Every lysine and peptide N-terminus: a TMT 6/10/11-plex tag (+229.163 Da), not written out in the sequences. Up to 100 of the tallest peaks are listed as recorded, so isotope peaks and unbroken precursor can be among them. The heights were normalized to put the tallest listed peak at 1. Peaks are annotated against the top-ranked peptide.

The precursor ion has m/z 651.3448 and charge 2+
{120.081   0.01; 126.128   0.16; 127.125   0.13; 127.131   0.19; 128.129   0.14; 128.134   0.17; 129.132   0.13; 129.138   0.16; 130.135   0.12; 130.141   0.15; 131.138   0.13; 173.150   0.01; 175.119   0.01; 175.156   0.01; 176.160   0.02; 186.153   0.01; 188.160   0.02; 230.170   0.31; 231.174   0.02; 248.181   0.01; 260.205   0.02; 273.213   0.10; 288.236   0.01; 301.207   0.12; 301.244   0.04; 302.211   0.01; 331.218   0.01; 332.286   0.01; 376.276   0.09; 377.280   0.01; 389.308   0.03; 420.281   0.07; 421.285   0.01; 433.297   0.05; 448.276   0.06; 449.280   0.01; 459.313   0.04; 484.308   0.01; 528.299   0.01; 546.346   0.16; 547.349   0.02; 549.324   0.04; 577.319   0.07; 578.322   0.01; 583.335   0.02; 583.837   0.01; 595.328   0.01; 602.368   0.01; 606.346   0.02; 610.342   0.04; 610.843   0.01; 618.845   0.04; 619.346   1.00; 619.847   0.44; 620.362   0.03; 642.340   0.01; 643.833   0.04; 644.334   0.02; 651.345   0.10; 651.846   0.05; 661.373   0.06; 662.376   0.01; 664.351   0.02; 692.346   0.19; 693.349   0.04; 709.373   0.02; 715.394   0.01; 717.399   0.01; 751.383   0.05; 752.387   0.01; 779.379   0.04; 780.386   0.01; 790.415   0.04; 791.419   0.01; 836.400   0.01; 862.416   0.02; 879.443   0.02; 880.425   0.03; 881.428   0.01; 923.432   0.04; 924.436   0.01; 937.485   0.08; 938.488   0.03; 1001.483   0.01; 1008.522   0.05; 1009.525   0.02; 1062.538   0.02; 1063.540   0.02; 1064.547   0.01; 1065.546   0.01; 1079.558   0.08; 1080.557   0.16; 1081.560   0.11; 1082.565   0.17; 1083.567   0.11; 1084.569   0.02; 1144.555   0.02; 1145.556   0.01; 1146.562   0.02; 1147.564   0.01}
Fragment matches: [(120.081, "Imm-F"), (126.128, "reporter ion"), (127.125, "reporter ion"), (127.131, "reporter ion"), (128.129, "reporter ion"), (128.134, "reporter ion"), (129.132, "reporter ion"), (129.138, "reporter ion"), (130.135, "reporter ion"), (130.141, "reporter ion"), (131.138, "reporter ion"), (230.170, "intact tag"), (231.174, "intact tag iso1"), (273.213, "a1"), (301.207, "b1"), (302.211, "b1 iso1"), (376.276, "y1"), (377.280, "y1 iso1"), (420.281, "a2"), (421.285, "a2 iso1"), (448.276, "b2"), (449.280, "b2 iso1"), (459.313, "y2-CH4SO"), (546.346, "y3-CH4SO"), (547.349, "y3-CH4SO iso1"), (549.324, "a3"), (577.319, "b3"), (578.322, "b3 iso1"), (610.342, "y3"), (619.346, "precursor-CH4SO++"), (619.847, "precursor-CH4SO++ iso1"), (642.340, "precursor-H2O++"), (651.345, "precursor++"), (651.846, "precursor++ iso1"), (661.373, "y4-CH4SO"), (662.376, "y4-CH4SO iso1"), (664.351, "a4"), (692.346, "b4"), (693.349, "b4 iso1"), (751.383, "a5"), (752.387, "a5 iso1"), (779.379, "b5"), (780.386, "b5 iso1"), (790.415, "y5-CH4SO"), (791.419, "y5-CH4SO iso1"), (836.400, "y5-H2O"), (862.416, "b6-CH4SO"), (937.485, "y6-CH4SO"), (938.488, "y6-CH4SO iso1"), (1001.483, "y6")]
Proposed peptide: AFEDSM(+15.99)K
How sure: secure
Mods: oxidation on M6
Chemical formula: C51[13C]8H94N10[15N]2O18S
Calculated monoisotopic mass: 1300.6739 Da
Precursor mass error: +0.9 ppm
Backbone bonds with an ion: 6 of 6
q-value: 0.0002
From protein: Muscle-specific protein 300 kDa (Msp300, M9MRD1)
Species: Drosophila melanogaster
Precursor neutral mass: 1300.675 Da

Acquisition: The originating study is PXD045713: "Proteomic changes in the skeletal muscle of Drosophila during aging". The sample derives from Drosophila melanogaster. The sample: run type: fraction series; strain: w1118; material: thorax (skeletal muscle), male; mixed conditions: age 1 week and 8 weeks; fraction: 14. The peptides result from digestion with trypsin. MS instrument: Orbitrap Fusion | fragmentation: HCD.